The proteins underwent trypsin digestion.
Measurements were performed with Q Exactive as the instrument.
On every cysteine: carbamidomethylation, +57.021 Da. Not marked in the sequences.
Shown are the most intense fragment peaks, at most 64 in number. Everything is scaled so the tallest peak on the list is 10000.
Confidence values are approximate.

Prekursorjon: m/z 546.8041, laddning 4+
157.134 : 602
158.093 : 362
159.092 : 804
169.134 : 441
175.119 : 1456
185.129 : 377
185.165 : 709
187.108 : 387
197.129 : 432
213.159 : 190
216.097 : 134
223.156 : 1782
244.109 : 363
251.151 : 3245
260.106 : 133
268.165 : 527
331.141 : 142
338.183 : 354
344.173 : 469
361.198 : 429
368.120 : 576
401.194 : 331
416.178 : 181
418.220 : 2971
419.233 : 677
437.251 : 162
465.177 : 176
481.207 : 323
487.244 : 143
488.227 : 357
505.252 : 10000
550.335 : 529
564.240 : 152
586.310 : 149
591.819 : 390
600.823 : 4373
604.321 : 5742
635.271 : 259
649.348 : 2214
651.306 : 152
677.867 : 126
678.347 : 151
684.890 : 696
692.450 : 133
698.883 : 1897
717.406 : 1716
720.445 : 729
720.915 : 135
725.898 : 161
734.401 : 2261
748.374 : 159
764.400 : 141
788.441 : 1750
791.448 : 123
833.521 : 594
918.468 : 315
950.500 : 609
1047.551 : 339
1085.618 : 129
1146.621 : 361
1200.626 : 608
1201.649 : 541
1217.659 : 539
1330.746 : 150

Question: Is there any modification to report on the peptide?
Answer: Modifications to report: none.

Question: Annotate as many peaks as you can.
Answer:
y1: 175.119
y2: 361.198
y3: 418.220
y4: 505.252
y5: 604.321
y6: 717.406
y7: 788.441
b2: 251.151
b3: 338.183
b4: 437.251
b5: 550.335
b7: 720.445
b8: 833.521
b10: 1085.618
b11 2+: 600.823
b12 2+: 649.348
b13 2+: 698.883
b14 2+: 734.401
y1-NH3: 158.093
y2-NH3: 344.173
y3-NH3: 401.194
y4-H2O: 487.244
y4-NH3: 488.227
y5-H2O: 586.310
b11-H2O 2+: 591.819
a2: 223.156
a7: 692.450
int. AL-CO: 157.134
int. PV-CO: 169.134
int. AL: 185.129
int. VL-CO: 185.165
int. SV: 187.108
int. PV: 197.129
int. VL: 213.159
int. GW: 244.109
int. PVA: 268.165
int. SGW: 331.141
int. HDD: 368.120
int. HDDP: 465.177
int. IHDD: 481.207
immonium W: 159.092

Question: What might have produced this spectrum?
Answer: HLSVLGLIHDDPVALVSGWR (confident, 99%)

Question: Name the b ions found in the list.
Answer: b2, b3, b4, b5, b7, b8, b10, b11, b12, b13 and b14.

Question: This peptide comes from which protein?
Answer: Periplasmic binding protein (Pden_2567, A1B560), residues 50 to 69.

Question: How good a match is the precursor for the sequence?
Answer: With a calculated m/z of 546.8036, the error comes to +1.0 ppm.